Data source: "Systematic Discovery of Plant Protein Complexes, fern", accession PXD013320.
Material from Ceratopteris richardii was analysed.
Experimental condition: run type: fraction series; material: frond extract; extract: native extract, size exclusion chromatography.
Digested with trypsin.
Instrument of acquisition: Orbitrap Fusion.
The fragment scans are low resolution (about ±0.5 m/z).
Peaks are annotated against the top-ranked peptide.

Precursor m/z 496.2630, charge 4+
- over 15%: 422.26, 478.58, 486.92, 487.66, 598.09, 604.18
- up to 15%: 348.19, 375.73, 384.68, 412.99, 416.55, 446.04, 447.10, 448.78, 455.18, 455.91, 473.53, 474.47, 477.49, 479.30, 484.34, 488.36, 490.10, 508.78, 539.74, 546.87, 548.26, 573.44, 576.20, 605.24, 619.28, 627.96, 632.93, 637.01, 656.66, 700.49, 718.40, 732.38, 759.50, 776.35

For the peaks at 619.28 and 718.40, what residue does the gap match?
The distance between the peaks is 99.12, which fits the residue mass of valine (V), 99.07.

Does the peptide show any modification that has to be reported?
The answer is no.

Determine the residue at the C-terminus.
Lysine, written K.

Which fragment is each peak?
348.19 y(4)
548.26 y(6)
619.28 y(7)
718.40 y(8)
604.18 y(19)^3
576.20 b(12)^2
632.93 b(13)^2
422.26 b(13)^3

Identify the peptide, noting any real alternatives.
TADGGEGGKHQLIVATVSGGK
Chance of being right: 0.99

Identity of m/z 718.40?
Peak m/z 718.40 -> y(8): the last 8 residues (VATVSGGK), charge 1+.

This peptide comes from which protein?
23 kDa subunit of oxygen evolving system of photosystem II (KP509_04G078400, A0A8T2UUK2), residues 220 to 240.

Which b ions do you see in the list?
b12 and b13.

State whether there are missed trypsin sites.
No cut occurred after K9, so the count is 1.